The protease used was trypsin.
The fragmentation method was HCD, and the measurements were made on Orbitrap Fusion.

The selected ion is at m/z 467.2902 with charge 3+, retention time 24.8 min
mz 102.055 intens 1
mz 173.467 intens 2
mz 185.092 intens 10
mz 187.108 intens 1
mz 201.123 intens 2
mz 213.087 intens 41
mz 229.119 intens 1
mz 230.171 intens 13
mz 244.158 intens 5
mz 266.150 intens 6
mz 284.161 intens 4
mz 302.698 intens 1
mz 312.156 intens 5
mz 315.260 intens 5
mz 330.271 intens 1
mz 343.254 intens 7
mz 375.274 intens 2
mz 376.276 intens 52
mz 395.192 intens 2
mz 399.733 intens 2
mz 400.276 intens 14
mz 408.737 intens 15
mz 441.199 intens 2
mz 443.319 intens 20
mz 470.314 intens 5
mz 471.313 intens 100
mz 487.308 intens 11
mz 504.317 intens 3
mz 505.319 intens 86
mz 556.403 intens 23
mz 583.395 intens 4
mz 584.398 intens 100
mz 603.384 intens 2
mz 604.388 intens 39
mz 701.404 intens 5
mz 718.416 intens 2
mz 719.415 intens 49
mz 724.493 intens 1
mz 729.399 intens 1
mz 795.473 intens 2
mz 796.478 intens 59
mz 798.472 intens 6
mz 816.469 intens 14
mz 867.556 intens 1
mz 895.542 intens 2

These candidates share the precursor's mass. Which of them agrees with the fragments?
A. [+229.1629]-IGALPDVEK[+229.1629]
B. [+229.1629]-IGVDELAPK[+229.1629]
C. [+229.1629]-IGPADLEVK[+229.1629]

Option A: [+229.1629]-IGALPDVEK[+229.1629]. Count the b and y ions that match: 13 for A, 3 for B and 6 for C.

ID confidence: very high, 99%
Peak identities: 584.40 b4; 471.31 b3; 505.32 y2; 796.48 b6; 376.28 y1; 719.42 y4; 213.09 internal PD; 604.39 y3; 556.40 a4; 443.32 a3; 408.74 y5(2+); 400.28 b2; 816.47 y5; 230.17 tag ion; 487.31 y2-H2O; 185.09 internal PD-CO; 343.25 b1; 315.26 a1; 701.40 y4-H2O; 244.16 y2-H2O(2+); 312.16 internal PDV; 201.12 internal VE-CO; 441.20 internal PDVE; 895.54 b7; 399.73 y5-H2O(2+); 302.70 y3(2+); 102.06 imm. E; 229.12 internal VE; 867.56 a7